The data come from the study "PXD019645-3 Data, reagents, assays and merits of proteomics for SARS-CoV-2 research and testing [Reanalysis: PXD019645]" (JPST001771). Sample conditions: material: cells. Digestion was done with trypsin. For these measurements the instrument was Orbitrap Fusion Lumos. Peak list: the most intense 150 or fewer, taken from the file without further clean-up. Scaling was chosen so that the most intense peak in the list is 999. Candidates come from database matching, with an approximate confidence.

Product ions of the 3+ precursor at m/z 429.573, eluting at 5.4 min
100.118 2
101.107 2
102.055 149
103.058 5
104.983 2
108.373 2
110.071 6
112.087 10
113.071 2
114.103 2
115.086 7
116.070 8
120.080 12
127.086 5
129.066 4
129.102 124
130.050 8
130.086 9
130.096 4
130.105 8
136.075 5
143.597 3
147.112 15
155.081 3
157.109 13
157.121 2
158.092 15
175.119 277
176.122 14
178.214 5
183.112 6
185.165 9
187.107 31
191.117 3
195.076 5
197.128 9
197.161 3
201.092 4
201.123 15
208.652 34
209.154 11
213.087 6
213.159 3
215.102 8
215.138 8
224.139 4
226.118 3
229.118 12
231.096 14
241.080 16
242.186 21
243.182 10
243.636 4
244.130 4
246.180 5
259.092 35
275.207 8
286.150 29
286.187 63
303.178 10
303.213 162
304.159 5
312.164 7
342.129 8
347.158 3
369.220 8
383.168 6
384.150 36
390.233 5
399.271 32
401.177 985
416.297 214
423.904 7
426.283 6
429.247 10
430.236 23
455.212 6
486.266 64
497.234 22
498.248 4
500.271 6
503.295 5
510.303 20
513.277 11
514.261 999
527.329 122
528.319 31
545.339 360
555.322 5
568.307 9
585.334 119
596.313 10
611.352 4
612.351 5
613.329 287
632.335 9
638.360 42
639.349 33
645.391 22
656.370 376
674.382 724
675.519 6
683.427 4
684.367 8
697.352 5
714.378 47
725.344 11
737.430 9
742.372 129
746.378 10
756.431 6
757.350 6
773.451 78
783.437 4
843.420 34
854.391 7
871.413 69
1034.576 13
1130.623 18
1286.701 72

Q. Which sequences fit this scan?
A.
- REDLVEEIKR: near certain

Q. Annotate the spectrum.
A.
* 514.261 = b4
* 401.177 = b3
* 674.382 = y5
* 656.370 = y5-18
* 545.339 = y4
* 613.329 = b5
* 175.119 = y1
* 416.297 = y3
* 303.213 = y2
* 102.055 = E immonium
* 742.372 = b6
* 527.329 = y4-18
* 585.334 = a5
* 773.451 = y6
* 1286.701 = parent
* 871.413 = b7
* 486.266 = a4
* 286.187 = y2-17
* 714.378 = a6
* 384.150 = b3-17
* 259.092 = int. EE
* 843.420 = a7
* 208.652 = y3(2+)
* 399.271 = y3-17
* 286.150 = b2
* 497.234 = b4-17
* 242.186 = int. IK
* 241.080 = int. EE-18
* 201.123 = int. DL-28
* 158.092 = y1-17
* 176.122 = y1 isotope
* 231.096 = int. EE-28
* 157.109 = y1-18
* 229.118 = int. DL
* 209.154 = y3(2+) isotope
* 725.344 = b6-17
* 112.087 = R-17 immonium
* 185.165 = int. LV-28
* 854.391 = b7-17
* 500.271 = int. EEIK
* 383.168 = b3-18
* 756.431 = y6-17
* 103.058 = E immonium isotope
* 201.092 = b3(2+)
* 213.159 = int. LV
* 143.597 = y2-17(2+)
* 101.107 = K immonium

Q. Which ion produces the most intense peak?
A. You are looking at b4 at m/z 514.261, which corresponds to the first 4 residues (REDL), charge 1+.